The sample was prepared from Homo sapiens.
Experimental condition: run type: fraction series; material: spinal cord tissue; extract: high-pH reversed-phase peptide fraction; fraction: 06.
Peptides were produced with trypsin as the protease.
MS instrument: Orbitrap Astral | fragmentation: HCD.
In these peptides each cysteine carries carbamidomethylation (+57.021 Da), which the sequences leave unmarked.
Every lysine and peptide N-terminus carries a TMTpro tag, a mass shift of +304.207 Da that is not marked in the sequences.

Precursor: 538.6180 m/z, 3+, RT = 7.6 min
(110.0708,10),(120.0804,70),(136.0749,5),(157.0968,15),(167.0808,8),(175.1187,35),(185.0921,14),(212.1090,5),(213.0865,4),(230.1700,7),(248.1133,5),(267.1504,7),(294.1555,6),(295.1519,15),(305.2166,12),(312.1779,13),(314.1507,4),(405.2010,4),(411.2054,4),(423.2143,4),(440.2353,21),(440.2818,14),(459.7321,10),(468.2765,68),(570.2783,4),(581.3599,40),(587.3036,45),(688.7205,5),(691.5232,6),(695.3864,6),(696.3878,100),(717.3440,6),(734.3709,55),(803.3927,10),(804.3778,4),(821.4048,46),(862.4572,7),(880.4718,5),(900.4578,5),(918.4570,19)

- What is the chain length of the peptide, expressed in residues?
  The peptide is 10 residues long.

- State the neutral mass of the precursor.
  1612.832 Da, calculated as (m/z − 1.00728) × 3.

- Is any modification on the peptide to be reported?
  No modification to report.

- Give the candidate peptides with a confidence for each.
  1) YLDPSFFQHR | 0.99

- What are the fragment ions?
    110.0708 immonium H
  120.0804 immonium F
  136.0749 immonium Y
  157.0968 PS-CO internal
  167.0808 PS-H2O internal
  175.1187 y1
  185.0921 PS internal
  212.1090 y3-NH3^2+
  213.0865 DP internal
  294.1555 y4^2+
  295.1519 y2-NH3
  305.2166 cleaved tag
  312.1779 y2
  411.2054 y6^2+
  440.2353 y3
  440.2818 a1
  459.7321 y7^2+
  468.2765 b1
  570.2783 y4-NH3
  581.3599 b2
  587.3036 y4
  696.3878 b3
  717.3440 y5-NH3
  734.3709 y5
  803.3927 y6-H2O
  804.3778 y6-NH3
  821.4048 y6
  862.4572 b5-H2O
  880.4718 b5
  918.4570 y7